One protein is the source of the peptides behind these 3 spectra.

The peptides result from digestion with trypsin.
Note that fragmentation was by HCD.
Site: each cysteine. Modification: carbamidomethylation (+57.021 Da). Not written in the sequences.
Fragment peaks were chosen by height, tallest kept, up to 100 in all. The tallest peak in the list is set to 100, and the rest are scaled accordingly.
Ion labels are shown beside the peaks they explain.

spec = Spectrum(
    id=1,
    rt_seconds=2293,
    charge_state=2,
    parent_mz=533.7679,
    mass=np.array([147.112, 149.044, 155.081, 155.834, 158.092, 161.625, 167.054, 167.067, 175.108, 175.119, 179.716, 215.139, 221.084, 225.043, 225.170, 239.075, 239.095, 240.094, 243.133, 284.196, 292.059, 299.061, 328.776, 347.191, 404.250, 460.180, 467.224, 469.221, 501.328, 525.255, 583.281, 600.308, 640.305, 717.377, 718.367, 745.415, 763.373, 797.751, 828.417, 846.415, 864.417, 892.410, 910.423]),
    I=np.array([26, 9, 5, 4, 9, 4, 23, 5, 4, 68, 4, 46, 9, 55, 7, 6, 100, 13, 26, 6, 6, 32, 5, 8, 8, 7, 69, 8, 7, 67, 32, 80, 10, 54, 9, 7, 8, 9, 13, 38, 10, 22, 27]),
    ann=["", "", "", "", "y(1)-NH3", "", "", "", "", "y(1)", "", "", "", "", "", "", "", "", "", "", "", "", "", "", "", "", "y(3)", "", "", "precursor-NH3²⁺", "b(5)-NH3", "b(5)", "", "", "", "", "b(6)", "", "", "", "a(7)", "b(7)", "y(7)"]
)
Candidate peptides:
- RLNTDYER | good

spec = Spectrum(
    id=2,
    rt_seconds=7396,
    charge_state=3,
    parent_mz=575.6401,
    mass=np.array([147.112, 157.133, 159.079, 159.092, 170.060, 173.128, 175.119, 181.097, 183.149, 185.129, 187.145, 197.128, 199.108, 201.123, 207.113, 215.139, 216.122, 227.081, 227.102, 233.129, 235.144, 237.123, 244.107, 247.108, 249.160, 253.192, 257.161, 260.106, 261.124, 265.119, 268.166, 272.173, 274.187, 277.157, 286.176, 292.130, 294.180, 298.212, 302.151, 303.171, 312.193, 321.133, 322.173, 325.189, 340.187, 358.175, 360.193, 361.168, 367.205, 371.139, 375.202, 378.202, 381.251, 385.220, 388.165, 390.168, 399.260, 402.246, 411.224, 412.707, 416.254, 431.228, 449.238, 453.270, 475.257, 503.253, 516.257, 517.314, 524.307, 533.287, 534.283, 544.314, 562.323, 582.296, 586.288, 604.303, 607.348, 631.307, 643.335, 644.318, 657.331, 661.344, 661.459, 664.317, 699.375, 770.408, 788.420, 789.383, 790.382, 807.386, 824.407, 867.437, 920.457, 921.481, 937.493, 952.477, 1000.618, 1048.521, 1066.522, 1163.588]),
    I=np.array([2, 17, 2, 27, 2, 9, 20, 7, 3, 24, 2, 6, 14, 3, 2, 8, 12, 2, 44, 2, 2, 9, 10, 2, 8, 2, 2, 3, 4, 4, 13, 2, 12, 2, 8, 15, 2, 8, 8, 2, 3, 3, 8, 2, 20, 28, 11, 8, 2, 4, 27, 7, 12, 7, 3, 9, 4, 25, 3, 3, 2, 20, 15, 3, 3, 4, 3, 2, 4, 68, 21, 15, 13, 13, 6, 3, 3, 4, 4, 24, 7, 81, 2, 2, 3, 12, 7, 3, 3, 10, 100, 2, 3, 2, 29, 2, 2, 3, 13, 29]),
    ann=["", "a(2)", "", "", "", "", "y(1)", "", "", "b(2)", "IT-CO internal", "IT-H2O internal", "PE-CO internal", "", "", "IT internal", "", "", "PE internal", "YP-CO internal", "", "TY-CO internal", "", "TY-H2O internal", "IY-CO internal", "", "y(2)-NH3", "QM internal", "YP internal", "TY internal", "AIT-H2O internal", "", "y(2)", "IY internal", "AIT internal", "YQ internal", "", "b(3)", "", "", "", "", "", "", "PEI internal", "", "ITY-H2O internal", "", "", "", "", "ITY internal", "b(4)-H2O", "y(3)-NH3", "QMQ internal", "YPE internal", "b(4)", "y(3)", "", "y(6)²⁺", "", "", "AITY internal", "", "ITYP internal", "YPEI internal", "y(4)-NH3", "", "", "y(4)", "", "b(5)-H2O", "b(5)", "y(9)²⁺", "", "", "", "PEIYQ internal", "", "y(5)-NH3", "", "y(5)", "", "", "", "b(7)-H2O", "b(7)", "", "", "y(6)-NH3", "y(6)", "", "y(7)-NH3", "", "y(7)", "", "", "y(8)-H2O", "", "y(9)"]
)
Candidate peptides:
- LAITYPEIYQMQVR | firm

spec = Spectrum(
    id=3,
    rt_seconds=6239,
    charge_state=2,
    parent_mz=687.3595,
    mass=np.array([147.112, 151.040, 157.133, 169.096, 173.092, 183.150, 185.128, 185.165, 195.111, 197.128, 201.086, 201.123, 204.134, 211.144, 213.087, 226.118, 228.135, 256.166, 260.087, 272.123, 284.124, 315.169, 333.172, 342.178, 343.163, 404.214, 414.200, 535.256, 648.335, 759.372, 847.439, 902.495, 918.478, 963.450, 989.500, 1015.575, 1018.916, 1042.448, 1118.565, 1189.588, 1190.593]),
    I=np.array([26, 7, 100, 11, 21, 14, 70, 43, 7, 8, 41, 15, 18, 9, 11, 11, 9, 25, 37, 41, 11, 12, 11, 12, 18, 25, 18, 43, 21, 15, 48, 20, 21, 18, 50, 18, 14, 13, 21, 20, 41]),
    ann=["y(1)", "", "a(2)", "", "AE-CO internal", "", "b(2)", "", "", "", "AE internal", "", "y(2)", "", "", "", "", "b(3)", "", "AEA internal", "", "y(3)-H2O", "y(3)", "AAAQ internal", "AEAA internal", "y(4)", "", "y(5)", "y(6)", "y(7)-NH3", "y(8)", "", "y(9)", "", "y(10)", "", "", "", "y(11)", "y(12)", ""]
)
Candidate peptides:
- AIAEAAAQLMAEGK | firm

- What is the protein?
  Pyruvate, phosphate dikinase (B9G79_12955, A0A1Z3NAB0, Bdellovibrio bacteriovorus).

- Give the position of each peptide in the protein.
  RLNTDYER (667-674), LAITYPEIYQMQVR (696-709), AIAEAAAQLMAEGK (710-723).

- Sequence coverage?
  The peptides cover 36 of the 903 residues, i.e. 4%.